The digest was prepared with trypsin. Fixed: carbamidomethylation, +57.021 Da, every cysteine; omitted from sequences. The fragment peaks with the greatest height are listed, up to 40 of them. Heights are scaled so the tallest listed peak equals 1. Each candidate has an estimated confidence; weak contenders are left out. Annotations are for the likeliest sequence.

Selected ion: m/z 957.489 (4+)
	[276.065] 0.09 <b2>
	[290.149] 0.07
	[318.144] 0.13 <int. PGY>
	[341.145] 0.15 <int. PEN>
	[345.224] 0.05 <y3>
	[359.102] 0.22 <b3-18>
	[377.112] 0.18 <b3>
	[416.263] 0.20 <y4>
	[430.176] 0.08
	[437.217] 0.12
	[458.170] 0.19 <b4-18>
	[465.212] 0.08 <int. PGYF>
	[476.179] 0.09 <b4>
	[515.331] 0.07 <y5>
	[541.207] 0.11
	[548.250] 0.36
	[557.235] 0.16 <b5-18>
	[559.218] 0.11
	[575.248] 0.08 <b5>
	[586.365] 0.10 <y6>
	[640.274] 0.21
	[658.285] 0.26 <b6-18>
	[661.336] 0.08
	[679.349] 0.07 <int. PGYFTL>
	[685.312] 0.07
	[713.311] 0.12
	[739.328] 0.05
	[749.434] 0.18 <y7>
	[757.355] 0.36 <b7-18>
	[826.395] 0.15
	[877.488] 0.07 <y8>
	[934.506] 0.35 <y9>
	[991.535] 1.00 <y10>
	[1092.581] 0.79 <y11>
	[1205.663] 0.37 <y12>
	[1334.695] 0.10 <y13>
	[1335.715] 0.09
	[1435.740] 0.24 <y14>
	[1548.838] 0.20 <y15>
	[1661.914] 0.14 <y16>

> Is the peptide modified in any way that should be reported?
No, none.

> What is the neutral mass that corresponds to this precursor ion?
Subtract 1.00728 from the m/z and multiply the result by 4: 3825.927 Da.

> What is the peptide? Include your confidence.
CDTVVTVPGYFTLPENSEGVILTEITGGQYAVAVAR, confident, 99%

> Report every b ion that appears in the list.
b2, b3, b4 and b5.

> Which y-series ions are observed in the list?
y3, y4, y5, y6, y7, y8, y9, y10, y11, y12, y13, y14, y15 and y16.